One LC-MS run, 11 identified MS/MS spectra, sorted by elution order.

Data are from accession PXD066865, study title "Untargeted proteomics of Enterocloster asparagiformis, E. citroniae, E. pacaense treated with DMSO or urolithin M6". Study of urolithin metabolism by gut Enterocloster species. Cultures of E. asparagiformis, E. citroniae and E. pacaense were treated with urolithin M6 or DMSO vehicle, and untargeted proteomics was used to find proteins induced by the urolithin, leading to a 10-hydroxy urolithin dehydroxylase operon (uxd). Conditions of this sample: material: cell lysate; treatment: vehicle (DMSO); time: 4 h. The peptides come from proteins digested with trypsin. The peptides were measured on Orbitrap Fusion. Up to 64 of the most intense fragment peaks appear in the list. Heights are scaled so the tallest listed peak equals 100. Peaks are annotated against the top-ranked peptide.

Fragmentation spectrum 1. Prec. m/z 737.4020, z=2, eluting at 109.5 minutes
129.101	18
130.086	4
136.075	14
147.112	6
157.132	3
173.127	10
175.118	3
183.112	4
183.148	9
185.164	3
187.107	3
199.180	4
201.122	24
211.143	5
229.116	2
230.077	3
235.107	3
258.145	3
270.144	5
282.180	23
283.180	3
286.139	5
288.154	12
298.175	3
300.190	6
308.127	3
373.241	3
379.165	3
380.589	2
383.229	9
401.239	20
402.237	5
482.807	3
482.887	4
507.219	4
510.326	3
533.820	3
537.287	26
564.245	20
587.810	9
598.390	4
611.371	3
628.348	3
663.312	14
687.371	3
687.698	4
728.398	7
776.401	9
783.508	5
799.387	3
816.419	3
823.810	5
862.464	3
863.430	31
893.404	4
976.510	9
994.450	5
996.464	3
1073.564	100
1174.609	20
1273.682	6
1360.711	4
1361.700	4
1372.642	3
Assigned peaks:
y1-H2O 129.101
y1-NH3 130.086
y1 147.112
a2 173.127
b2-H2O 183.112
internal PI-CO 183.148
internal SV 187.107
b2 201.122
internal PI 211.143
internal SVT-H2O 270.144
b3-H2O 282.180
internal SVT 288.154
internal VTP 298.175
b3 300.190
y2 308.127
a4 373.241
y3 379.165
b4-H2O 383.229
b4 401.239
y5 507.219
internal PISLV 510.326
y11(2+) 537.287
y6 564.245
y12(2+) 587.810
b6 611.371
y7 663.312
precursor-H2O(2+) 728.398
y8 776.401
y9 863.430
y10 976.510
y11 1073.564
y12 1174.609
y13 1273.682
y14 1360.711
Peptide: ISVTPISLVGGAAC[+58.0055]K
Match confidence: 90%
Observed mass: 1472.789 Da

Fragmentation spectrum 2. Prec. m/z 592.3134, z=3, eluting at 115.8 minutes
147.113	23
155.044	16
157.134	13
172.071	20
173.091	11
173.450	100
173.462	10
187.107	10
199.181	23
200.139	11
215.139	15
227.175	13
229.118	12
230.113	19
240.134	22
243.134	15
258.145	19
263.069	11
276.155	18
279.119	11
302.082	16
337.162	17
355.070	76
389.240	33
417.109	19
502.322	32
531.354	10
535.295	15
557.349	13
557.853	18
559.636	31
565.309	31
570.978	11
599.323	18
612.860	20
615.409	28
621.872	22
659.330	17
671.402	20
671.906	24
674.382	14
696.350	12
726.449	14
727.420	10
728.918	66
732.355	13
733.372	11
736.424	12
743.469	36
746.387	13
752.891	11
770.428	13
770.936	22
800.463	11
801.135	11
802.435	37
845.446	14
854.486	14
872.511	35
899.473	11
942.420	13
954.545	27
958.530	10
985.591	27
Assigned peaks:
y1 147.113
b2-NH3 155.044
b2 172.071
y2-H2O 258.145
y2 276.155
b3-NH3 302.082
y3 389.240
b4-NH3 417.109
y4 502.322
y13(3+) 535.295
y9(2+) 557.349
precursor-CH4SO(3+) 570.978
y10-H2O(2+) 612.860
y5 615.409
y10(2+) 621.872
y11(2+) 671.402
y11(2+)+i 671.906
y6-NH3 726.449
y12(2+) 728.918
y6 743.469
y13(2+) 802.435
y7 872.511
y8 985.591
Peptide: GNM[Oxidation]DVEKLEQIILEK
Match confidence: 99%
Formula: C76H131N19O27S
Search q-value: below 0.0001
Source protein: Tryptophanase (ABID13_005285, A0A3E2VBV3)
Observed mass: 1773.918 Da

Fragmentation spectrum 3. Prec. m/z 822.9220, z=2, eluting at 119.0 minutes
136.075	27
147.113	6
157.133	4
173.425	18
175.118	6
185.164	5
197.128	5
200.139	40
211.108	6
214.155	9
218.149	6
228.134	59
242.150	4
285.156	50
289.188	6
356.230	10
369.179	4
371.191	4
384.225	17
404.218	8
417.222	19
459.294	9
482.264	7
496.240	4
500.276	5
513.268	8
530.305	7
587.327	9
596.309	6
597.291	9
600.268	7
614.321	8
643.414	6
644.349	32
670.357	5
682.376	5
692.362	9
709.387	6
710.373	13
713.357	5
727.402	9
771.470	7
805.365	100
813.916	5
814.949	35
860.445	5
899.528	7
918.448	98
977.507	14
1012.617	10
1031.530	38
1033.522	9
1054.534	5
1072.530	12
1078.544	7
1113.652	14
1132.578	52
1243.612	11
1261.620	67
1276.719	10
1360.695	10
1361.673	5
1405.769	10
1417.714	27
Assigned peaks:
y1 175.118
a2 200.139
b2-NH3 211.108
b2 228.134
b3 285.156
a4 356.230
b4 384.225
y5 417.222
b5-NH3 496.240
b5 513.268
y6 530.305
y7 587.327
b6-H2O 596.309
b6-NH3 597.291
b6 614.321
y8 644.349
b7-H2O 709.387
b7-NH3 710.373
b7 727.402
y9 805.365
precursor-H2O(2+) 813.916
y10 918.448
y11 1031.530
y12 1132.578
y13-H2O 1243.612
y13 1261.620
y14 1360.695
y15 1417.714
Peptide: NLGVETLIC[+58.0055]GGIGGGAR
Match confidence: 90%
Source protein: Dinitrogenase iron-molybdenum cofactor biosynthesis protein (ABID13_003980, A0AA41FDY8)
Observed mass: 1643.829 Da

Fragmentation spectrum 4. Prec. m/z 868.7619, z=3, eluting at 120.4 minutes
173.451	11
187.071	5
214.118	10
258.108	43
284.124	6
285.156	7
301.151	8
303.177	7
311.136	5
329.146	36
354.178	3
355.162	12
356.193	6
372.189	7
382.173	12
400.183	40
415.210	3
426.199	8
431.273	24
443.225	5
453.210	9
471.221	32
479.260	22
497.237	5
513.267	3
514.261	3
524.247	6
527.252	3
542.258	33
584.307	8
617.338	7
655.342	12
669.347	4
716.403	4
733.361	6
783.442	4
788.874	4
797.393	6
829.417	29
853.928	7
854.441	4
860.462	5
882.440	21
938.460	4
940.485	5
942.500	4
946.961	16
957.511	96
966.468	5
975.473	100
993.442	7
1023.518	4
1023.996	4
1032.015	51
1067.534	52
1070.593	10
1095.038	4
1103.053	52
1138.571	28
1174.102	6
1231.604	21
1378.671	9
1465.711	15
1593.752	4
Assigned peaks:
internal AD 187.071
internal AAA 214.118
b3 258.108
internal AAAA 285.156
a4 301.151
b4-H2O 311.136
b4 329.146
a5 372.189
b5-H2O 382.173
b5 400.183
y3 431.273
a6 443.225
b6-H2O 453.210
b6 471.221
y9(2+) 479.260
a7 514.261
b7-H2O 524.247
b7 542.258
y5 617.338
b8 655.342
y6 716.403
y13(2+) 733.361
y14-NH3(2+) 788.874
y14(2+) 797.393
y15(2+) 853.928
y8 860.462
y16(2+) 882.440
y9-NH3 940.485
y17(2+) 946.961
y9 957.511
y18-H2O(2+) 966.468
y18(2+) 975.473
y19(2+) 1032.015
y20(2+) 1067.534
y10 1070.593
y21(2+) 1103.053
y22(2+) 1138.571
y11 1231.604
y12 1378.671
y13 1465.711
Peptide: AADAAAAIGEGLQSFC[+58.0055]IPGSVADQRK
Match confidence: 90%
Observed mass: 2603.264 Da

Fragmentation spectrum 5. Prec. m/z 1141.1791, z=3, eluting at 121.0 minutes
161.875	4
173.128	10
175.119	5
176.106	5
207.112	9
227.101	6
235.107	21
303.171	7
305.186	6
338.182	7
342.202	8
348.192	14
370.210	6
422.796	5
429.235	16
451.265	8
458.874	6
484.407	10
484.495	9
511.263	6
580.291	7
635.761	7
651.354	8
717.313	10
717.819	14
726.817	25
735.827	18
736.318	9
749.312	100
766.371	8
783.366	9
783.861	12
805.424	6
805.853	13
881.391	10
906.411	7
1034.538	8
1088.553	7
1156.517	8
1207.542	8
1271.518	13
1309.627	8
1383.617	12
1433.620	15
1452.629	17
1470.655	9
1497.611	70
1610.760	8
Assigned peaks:
y1 175.119
a2 207.112
internal PE 227.101
b2 235.107
y2 338.182
internal IID 342.202
b3 348.192
internal DISI 429.235
y3 451.265
b4 511.263
b11(2+) 635.761
y5 651.354
y12-CH4SO(2+) 717.313
y12-CH4SO(2+)+i 717.819
b13-H2O(2+) 726.817
b13(2+) 735.827
y12(2+) 749.312
y6 766.371
b14-H2O(2+) 783.366
b14-NH3(2+) 783.861
y13(2+) 805.853
y7 881.391
b16(2+) 906.411
y9 1156.517
y10 1271.518
b12 1383.617
y12-CH4SO 1433.620
b13-H2O 1452.629
b13 1470.655
y12 1497.611
Peptide: AYIYNDDKGDDISIIDIPEDM[Oxidation]QDDAELYR
Match confidence: 99%
Formula: C147H221N35O57S
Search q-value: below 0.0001
Source protein: Elongation factor G (fusA, C0D873)
Observed mass: 3420.515 Da

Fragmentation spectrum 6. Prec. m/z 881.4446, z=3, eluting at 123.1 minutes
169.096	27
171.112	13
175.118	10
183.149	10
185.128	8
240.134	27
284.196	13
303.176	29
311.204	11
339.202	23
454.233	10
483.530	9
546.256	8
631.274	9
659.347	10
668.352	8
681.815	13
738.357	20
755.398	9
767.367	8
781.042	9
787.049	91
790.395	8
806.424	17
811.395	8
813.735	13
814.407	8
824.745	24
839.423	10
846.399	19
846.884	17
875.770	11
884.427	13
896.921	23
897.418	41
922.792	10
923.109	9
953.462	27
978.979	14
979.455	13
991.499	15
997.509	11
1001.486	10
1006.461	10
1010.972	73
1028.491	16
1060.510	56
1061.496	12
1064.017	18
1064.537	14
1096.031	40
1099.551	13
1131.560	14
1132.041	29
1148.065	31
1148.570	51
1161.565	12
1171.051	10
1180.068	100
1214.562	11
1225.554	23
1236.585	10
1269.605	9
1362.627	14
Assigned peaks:
internal PA 169.096
b2 171.112
y1 175.118
internal PAA 240.134
b3 284.196
y3 303.176
internal PAAV 339.202
internal PAAVD 454.233
y5 546.256
y6 659.347
y12(2+) 681.815
y13(2+) 738.357
y22(3+) 787.049
y7 806.424
y23(3+) 824.745
y15(2+) 846.399
precursor-NH3(3+) 875.770
y16(2+) 896.921
y16(2+)+i 897.418
y17(2+) 953.462
y18-CH4SO(2+) 978.979
y9 991.499
y18(2+) 1010.972
y19(2+) 1060.510
y20(2+) 1096.031
y21-CH4SO(2+) 1099.551
y21(2+) 1131.560
y22-CH4SO(2+) 1148.065
y22-CH4SO(2+)+i 1148.570
b22-H2O(2+) 1161.565
y22-H2O(2+) 1171.051
y22(2+) 1180.068
y11 1225.554
y12 1362.627
Peptide: GILPAAVDLTTDLHSM[Oxidation]GQFIQDGAR
Match confidence: 99%
Formula: C114H184N32O38S
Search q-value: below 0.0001
Source protein: Glucose-6-phosphate isomerase (pgi, A0ABV2FXC2)
Observed mass: 2641.312 Da

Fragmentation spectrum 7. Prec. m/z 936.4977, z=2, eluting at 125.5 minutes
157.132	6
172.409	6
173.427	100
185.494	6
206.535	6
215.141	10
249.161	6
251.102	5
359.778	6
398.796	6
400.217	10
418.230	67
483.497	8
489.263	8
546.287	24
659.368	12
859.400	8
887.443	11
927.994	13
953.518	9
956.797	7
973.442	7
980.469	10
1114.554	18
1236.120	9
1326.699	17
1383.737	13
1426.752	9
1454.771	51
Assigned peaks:
a2 157.132
y4-H2O 400.217
y4 418.230
y5 489.263
y6 546.287
y7 659.368
precursor-NH3(2+) 927.994
b9 1114.554
b11 1326.699
b12 1383.737
b13 1454.771
Peptide: ALC[+58.0055]LQRLEEVLGAPSSK
Match confidence: 90%
Source protein: Bifunctional diguanylate cyclase/phosphodiesterase (WMQ36_24995, A0ABV1DEK7)
Observed mass: 1870.981 Da

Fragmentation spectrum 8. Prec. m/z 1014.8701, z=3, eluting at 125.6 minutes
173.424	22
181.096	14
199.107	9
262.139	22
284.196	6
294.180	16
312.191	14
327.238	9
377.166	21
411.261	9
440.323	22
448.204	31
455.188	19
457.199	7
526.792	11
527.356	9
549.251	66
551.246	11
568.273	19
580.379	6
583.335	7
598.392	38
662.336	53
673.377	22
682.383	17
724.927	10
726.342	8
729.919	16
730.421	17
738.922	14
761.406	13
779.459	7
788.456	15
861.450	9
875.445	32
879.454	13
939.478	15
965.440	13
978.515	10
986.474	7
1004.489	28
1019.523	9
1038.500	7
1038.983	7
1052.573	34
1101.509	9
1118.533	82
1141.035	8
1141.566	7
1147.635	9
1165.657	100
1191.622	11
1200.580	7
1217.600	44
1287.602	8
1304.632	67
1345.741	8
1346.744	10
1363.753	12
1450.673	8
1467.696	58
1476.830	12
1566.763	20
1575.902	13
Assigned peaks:
internal PT-H2O 181.096
internal PT 199.107
y2 262.139
internal LPT-H2O 294.180
internal LPT 312.191
b3 327.238
y3 377.166
internal PTIV 411.261
b4 440.323
y4 448.204
internal PAGND 455.188
b11(2+) 526.792
b5 527.356
y5 549.251
internal PAGNDL 568.273
b6-H2O 580.379
b12(2+) 583.335
b6 598.392
y6 662.336
b14-H2O(2+) 673.377
b14(2+) 682.383
b15-H2O(2+) 729.919
b15-H2O(2+)+i 730.421
b15(2+) 738.922
y7 761.406
b16-H2O(2+) 779.459
b16(2+) 788.456
y8 875.445
y17(2+) 939.478
y9-H2O 986.474
y9 1004.489
b11 1052.573
y10-NH3 1101.509
y10 1118.533
b12 1165.657
y11-NH3 1200.580
y11 1217.600
y12-NH3 1287.602
y12 1304.632
b14-H2O 1345.741
b14-H2O+i 1346.744
b14 1363.753
y13-NH3 1450.673
y13 1467.696
b15 1476.830
y14 1566.763
b16 1575.902
Peptide: KVVISAPAGNDLPTIVYSVNENVLTADDK
Match confidence: 99%
Formula: C134H220N34O46
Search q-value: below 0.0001
Observed mass: 3041.588 Da

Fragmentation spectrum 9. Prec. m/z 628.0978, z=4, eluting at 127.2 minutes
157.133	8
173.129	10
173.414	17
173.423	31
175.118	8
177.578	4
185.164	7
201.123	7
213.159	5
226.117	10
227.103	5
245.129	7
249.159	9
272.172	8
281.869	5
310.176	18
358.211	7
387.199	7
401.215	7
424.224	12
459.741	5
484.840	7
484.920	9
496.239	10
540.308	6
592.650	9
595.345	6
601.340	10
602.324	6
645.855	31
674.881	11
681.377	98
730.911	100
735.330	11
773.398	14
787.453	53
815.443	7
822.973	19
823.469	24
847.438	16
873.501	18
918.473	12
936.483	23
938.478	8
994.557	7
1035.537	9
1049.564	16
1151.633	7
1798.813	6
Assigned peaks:
internal VT-CO 173.129
internal LV-CO 185.164
internal VT 201.123
internal LV 213.159
b2-H2O 226.117
b2-NH3 227.103
internal PF 245.129
y2 310.176
internal PFI 358.211
b7-H2O(2+) 424.224
b8-H2O(2+) 459.741
y4 496.239
b5 601.340
y11(2+) 645.855
y12(2+) 681.377
y13(2+) 730.911
y14(2+) 787.453
y15(2+) 822.973
y15(2+)+i 823.469
b7-H2O 847.438
y16(2+) 873.501
b8-H2O 918.473
b8 936.483
y8 938.478
y9 1035.537
b9 1049.564
Peptide: DKPFIYTALVAVRPEVTLGEYK
Match confidence: 99%
Formula: C118H185N27O33
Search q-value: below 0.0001
Source protein: Trigger factor (tig, A0ABV1DEL1)
Observed mass: 2508.362 Da

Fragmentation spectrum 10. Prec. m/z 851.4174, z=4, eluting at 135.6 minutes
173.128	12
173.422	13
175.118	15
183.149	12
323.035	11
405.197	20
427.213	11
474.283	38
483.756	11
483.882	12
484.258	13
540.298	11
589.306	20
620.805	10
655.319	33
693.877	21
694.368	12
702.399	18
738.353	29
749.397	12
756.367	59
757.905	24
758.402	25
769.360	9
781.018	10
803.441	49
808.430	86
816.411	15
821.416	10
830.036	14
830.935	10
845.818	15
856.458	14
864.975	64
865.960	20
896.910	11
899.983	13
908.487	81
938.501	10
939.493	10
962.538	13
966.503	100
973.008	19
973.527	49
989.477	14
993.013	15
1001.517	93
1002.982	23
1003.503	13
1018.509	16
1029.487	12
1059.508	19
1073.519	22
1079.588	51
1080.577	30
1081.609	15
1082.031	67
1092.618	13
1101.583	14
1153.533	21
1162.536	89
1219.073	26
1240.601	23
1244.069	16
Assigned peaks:
y1 175.118
internal C[+58.0055]C[+58.0055] 323.035
b8(2+) 427.213
y3 474.283
b9(2+) 483.756
b9(2+)+i 484.258
b10(2+) 540.298
y4 589.306
b11(2+) 620.805
b6 655.319
y11(2+) 693.877
y5 702.399
b7-H2O 738.353
y12-NH3(2+) 749.397
b7 756.367
y12(2+) 757.905
y12(2+)+i 758.402
y6 803.441
y13(2+) 808.430
y14-NH3(2+) 856.458
y14(2+) 864.975
y15-NH3(2+) 899.983
y15(2+) 908.487
b9 966.503
y16(2+) 973.008
y17-NH3(2+) 993.013
y17(2+) 1001.517
y18-NH3(2+) 1073.519
b10 1079.588
y18(2+) 1082.031
y19-H2O(2+) 1153.533
y19(2+) 1162.536
y20(2+) 1219.073
b11 1240.601
b22(2+) 1244.069
Peptide: AFEHGITPIIC[+58.0055]C[+58.0055]GESLTQREQGITIDWIR
Match confidence: 90%
Source protein: Triosephosphate isomerase (tpiA, C0CYP1)
Observed mass: 3401.640 Da

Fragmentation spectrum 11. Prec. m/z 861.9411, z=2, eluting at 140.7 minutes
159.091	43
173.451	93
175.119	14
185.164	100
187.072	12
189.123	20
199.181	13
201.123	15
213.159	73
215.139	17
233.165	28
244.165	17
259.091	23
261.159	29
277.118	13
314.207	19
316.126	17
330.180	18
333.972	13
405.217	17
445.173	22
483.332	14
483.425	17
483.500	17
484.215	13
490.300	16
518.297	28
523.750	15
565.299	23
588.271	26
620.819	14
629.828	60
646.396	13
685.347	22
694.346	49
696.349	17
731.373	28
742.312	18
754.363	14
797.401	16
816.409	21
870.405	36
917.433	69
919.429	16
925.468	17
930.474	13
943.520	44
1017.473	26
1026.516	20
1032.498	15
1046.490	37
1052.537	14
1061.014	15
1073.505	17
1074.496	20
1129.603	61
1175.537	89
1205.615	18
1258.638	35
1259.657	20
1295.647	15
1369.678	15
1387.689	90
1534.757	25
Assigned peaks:
W immonium 159.091
a2 185.164
y2 189.123
b2 213.159
internal IT 215.139
internal FL-CO 233.165
internal EE 259.091
internal FL 261.159
internal EF 277.118
b3 314.207
internal WEE 445.173
a5 490.300
b5 518.297
b10(2+) 565.299
b11-H2O(2+) 620.819
b11(2+) 629.828
b6 646.396
b12-H2O(2+) 685.347
b12(2+) 694.346
b9 943.520
b10 1129.603
b11 1258.638
b12-H2O 1369.678
b12 1387.689
b13 1534.757
Peptide: VITGFKPEAWEEFLG
Match confidence: 99%
Formula: C83H119N17O23
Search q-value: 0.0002
Source protein: Transcriptional regulator, Spx/MgsR family (CLOSTASPAR_02733, C0D0E7)
Observed mass: 1721.868 Da